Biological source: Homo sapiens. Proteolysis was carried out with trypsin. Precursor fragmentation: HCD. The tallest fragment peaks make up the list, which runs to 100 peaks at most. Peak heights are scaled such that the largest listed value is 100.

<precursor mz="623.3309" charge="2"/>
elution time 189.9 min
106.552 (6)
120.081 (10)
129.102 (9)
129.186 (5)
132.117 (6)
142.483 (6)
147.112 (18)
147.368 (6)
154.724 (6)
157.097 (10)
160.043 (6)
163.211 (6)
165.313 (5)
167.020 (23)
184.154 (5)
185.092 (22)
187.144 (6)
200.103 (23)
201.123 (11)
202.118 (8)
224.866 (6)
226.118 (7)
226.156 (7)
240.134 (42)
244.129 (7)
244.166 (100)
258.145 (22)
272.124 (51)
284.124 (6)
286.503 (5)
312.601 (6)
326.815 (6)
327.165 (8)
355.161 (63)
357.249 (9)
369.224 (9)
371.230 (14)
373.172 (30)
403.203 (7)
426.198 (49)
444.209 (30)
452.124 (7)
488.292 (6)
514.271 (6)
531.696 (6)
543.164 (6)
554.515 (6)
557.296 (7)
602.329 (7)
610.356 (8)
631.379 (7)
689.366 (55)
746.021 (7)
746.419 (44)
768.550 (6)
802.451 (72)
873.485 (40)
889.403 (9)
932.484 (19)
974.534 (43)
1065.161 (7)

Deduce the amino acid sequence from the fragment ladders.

The neutral mass calculated from the precursor m/z 623.3309 and charge 2+ is 1244.647 Da.

y series, read from the C-terminus, beginning at water plus a proton (19.018):
y1 147.112: +128.094 = K
y2 244.166: +97.054 = P
y3 357.249: +113.083 = L/I
y4 488.292: +131.043 = M
y5 602.329: +114.037 = N
y6 689.366: +87.037 = S
y7 802.451: +113.085 = L/I
y8 873.485: +71.034 = A
y9 974.534: +101.049 = T
MH+ - last y ion: 271.12 = a gap that could be D + R

In the b series, reading runs from the N-terminus and begins at a proton (1.007):
b2 272.124: +271.117 = a gap that could be D + R
b3 373.172: +101.048 = T
b4 444.209: +71.037 = A
b5 557.296: +113.087 = L/I
b 889.403: +332.107 = residues not identified by this step
What is left from the last b ion to MH+ less water: 338.24 = residues not identified by this step

So far the sequence reads [gap 271.117]TALSNMLPK, with masses in place of the unread parts. Leu and Ile weigh the same, so both are written L.

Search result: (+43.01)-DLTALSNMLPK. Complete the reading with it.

271.117: (+43.01)-DL, 271.117 by calculation
Its calculated mass is 1244.643 Da, and the precursor gives 1244.647.

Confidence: 0.99
Peak labels:
y1-H2O	129.102
y1	147.112
internal-LS	201.123
y2-H2O	226.156
a2	244.129
y2	244.166
b2	272.124
b3-H2O	355.161
y3	357.249
b3	373.172
b4-H2O	426.198
b4	444.209
y4	488.292
b5	557.296
y5	602.329
y6	689.366
y7	802.451
y8	873.485
b8	889.403
y9	974.534